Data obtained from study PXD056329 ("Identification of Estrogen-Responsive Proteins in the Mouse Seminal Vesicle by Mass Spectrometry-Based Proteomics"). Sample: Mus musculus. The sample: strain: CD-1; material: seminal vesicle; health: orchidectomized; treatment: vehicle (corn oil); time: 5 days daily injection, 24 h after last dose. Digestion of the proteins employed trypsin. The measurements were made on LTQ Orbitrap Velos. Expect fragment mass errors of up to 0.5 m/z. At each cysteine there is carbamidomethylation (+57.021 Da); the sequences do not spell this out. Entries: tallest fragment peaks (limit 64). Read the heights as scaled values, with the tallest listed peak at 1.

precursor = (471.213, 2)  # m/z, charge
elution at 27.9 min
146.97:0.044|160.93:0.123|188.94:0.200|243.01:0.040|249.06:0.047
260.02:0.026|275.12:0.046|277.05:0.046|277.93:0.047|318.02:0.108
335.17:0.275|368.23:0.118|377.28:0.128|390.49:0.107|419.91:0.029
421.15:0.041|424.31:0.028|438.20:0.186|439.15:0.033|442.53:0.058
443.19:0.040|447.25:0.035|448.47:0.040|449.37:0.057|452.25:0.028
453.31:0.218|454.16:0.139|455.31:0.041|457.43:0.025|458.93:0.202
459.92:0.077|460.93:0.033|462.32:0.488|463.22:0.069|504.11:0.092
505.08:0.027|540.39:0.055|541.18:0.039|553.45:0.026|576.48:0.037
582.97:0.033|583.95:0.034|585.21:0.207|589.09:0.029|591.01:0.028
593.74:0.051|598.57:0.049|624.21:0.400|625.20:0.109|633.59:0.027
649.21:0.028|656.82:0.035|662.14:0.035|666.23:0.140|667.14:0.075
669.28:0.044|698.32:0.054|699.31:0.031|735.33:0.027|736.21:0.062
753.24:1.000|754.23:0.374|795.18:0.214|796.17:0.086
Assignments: 753.24 (y5), 462.32 (precursor-H2O++), 624.21 (y4), 754.23 (y5 iso1), 795.18 (b6), 188.94 (b2), 438.20 (y3), 377.28 (y5++), 160.93 (a2), 368.23 (y5-H2O++), 625.20 (y4 iso1), 318.02 (b3), 504.11 (b4), 796.17 (b6 iso1), 736.21 (y5-NH3), 275.12 (y2), 146.97 (y1), 421.15 (y3-NH3), 439.15 (y3 iso1), 649.21 (b5-H2O), 505.08 (b4 iso1), 735.33 (y5-H2O)
Likeliest peptide: GMEWYQK, firm
Mods: none; Molecular formula: C43H60N10O12S; Bonds covered: 5 of 6; Observed mass: 940.411 Da; Peptide ends: one end was not made by the enzyme; Order not shown by the fragments: G1-M2